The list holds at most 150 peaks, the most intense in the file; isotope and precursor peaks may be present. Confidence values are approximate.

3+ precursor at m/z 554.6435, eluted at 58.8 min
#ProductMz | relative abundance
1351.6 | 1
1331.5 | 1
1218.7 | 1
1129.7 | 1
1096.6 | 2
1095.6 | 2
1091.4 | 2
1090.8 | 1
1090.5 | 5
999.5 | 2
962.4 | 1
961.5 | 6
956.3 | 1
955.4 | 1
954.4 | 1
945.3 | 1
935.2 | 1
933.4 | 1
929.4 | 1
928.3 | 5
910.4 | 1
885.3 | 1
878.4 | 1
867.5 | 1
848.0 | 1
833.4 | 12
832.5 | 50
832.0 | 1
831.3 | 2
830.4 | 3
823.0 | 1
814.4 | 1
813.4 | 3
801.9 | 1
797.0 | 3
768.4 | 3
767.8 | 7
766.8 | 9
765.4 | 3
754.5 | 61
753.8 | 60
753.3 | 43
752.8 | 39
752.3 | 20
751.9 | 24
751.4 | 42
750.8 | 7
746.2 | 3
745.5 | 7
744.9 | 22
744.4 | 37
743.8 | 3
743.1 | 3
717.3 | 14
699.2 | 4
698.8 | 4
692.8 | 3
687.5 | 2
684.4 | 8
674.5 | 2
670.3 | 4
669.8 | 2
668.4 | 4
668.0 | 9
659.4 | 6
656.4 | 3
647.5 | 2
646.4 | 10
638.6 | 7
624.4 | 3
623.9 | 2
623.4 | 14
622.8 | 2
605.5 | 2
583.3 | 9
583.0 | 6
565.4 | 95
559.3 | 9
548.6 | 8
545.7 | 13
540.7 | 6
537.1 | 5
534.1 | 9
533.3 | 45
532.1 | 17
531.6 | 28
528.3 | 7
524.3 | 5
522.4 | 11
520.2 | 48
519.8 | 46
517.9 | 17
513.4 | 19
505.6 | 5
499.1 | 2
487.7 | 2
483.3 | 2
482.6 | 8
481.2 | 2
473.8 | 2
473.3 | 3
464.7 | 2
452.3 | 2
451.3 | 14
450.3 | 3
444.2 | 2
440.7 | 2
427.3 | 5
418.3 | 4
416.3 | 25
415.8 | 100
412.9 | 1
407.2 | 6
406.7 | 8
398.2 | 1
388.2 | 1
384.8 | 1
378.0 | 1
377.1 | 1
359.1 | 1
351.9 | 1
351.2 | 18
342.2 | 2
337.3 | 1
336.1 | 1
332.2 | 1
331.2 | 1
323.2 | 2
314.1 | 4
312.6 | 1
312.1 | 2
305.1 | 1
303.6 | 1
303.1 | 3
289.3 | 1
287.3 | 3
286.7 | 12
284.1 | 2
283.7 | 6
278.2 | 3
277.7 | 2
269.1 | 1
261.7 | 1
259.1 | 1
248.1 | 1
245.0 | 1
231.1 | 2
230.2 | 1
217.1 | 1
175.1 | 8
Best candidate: [+304.2071]-LDLADEEQLRR - almost certain
Formula: C64[13C]7H121N19[15N]2O24
Mass error: +1.1 ppm
Neutral mass: 1660.909 Da
Marked peaks:
- 175.1: y1
- 286.7: y4^2+
- 314.1: y2-NH3
- 351.2: y5^2+
- 406.7: y6-H2O^2+
- 415.8: y6^2+ or y10^3+
- 418.3: b1
- 427.3: y3-NH3
- 473.3: y7^2+
- 533.3: b2
- 534.1: b2 13C
- 545.7: b7^2+
- 565.4: y9^2+
- 622.8: y10^2+
- 646.4: b3
- 647.5: b3 13C
- 717.3: b4
- 744.4: b10^2+
- 830.4: y6
- 831.3: y6 13C
- 832.5: b5
- 833.4: b5 13C
- 961.5: b6
- 962.4: b6 13C
- 1090.5: b7

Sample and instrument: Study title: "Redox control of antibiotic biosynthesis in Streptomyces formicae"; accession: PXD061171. The sample under study is from Streptomyces formicae. Sample conditions: material: whole-cell biomass; medium: SFM agar; time: 5 days growth. Proteolysis was carried out with trypsin. MS instrument: Orbitrap Eclipse | fragmentation: CID. The fragment scans are low resolution (about ±0.5 m/z).